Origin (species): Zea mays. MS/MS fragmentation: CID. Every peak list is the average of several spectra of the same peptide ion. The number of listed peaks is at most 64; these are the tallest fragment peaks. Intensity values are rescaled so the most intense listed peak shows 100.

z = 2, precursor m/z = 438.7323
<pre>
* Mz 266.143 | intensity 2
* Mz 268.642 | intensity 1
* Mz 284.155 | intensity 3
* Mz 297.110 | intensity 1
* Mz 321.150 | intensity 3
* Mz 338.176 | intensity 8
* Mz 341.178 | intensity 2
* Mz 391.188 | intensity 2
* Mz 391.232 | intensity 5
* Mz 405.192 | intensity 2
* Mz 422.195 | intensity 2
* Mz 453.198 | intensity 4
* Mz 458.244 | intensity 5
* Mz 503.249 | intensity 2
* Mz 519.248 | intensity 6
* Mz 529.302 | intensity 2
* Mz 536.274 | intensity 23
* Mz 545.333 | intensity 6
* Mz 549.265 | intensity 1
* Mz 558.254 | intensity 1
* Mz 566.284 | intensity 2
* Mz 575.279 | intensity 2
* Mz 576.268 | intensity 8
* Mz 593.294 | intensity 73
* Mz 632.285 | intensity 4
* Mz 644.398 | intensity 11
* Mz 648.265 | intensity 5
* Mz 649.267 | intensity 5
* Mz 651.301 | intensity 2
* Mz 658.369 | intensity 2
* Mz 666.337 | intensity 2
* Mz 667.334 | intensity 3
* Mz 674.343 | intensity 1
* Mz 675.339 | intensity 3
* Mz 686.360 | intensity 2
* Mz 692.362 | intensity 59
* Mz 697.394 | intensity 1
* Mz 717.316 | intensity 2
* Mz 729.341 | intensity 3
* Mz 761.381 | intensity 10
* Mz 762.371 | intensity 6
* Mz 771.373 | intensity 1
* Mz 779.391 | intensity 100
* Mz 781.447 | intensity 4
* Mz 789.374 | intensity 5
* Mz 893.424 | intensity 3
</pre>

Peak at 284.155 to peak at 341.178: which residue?
The gap equals 57.023 and corresponds to glycine (G), which has a residue mass of 57.021.

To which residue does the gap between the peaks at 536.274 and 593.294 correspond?
Subtraction gives 57.020, which matches the residue mass of glycine (G) (57.021).

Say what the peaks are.
y7 779.391
y5 593.294
y6 692.362
y4 536.274
y7-H2O 761.381
y2 338.176
y5-NH3 576.268
y4-NH3 519.248
y7-NH3 762.371
y6-NH3 675.339
b3 284.155
y2-NH3 321.150
b3-H2O 266.143
y3-NH3 422.195
b4 341.178
y5-H2O 575.279
y4(2+) 268.642
y6-H2O 674.343

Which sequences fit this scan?
- PSVGPTYR (99%)

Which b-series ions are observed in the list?
b3 and b4.

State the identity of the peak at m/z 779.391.
m/z 779.391 corresponds to y7, i.e. the last 7 residues (SVGPTYR), charge 1+.

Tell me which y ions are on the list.
y2, y4, y5, y6 and y7.